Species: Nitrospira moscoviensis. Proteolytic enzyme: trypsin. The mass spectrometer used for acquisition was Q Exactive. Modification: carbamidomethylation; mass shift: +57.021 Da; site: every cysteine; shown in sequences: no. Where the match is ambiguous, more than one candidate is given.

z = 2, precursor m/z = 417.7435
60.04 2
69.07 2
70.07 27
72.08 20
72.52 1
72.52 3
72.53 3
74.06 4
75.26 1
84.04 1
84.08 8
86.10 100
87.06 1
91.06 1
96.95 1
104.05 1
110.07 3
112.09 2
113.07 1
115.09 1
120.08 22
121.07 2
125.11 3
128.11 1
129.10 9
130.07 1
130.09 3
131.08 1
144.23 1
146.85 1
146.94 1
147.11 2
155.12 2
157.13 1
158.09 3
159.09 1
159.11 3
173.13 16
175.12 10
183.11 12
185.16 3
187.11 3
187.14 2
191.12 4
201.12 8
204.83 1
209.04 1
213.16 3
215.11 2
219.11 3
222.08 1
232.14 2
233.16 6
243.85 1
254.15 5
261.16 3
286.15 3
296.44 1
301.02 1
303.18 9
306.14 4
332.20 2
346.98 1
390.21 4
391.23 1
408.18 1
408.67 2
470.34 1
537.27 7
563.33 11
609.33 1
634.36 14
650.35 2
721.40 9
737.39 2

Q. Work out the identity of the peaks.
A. 175.12 = y1 +R; 232.14 = y2 +G; 303.18 = y3 +A; 563.33 = y5 +FI; 634.36 = y6 +A; 721.40 = y7 +S; 201.12 = b2 +LS; 158.09 = y1-NH3; 215.11 = y2-NH3; 286.15 = y3-NH3; 183.11 = b2-H2O; 254.15 = b3-H2O; 173.13 = a2; 191.12 = AF-CO internal; 219.11 = AF internal; 233.16 = FI-CO internal; 261.16 = FI internal; 306.14 = SAF internal; 332.20 = AFI internal; 60.04 = S immonium; 86.10 = L/I immonium; 112.09 = R-NH3 immonium; 120.08 = F immonium

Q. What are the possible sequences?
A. LSAFIAGR (99%)

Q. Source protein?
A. Bifunctional NAD(P)H-hydrate repair enzyme (nnr, A0A0K2GIS6), residues 322 to 329.